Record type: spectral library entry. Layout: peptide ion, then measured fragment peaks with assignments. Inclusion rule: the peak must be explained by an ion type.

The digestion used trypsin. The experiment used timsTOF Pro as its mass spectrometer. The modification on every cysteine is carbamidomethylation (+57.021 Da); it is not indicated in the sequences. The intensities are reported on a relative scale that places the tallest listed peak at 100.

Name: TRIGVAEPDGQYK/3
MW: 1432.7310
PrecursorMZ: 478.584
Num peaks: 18
310.174 15 y2
354.173 6 y6++
371.238 15 b3
398.164 33 int. PDGQ
420.222 6 y3-H2O
428.261 39 b4
495.251 48 y4
499.332 51 a5
527.327 49 b5
570.369 37 a6
593.252 14 y5-NH3
598.362 47 b6
610.276 64 y5
690.309 16 y6-NH3
699.413 27 a7
707.332 100 y6
727.407 75 b7
818.369 18 y7-H2O
Certainty: high

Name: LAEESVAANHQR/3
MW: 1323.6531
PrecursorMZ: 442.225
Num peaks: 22
328.114 3 int. EES-H2O
346.124 6 int. EES
348.682 4 y6++
398.208 16 y7++
432.722 10 y8-H2O++
440.237 6 y3
497.248 4 y9-H2O++
506.254 11 y9++
554.276 30 y4
561.770 17 y10-H2O++
608.285 8 y5-NH3
625.315 46 y5
679.318 36 y6-NH3
696.347 100 y6
795.414 67 y7
865.422 13 y8-NH3
882.446 58 y8
993.478 9 y9-H2O
1011.490 37 y9
1123.510 7 y10-NH3
1193.542 14 y11-H2O
1211.581 25 y11
Certainty: high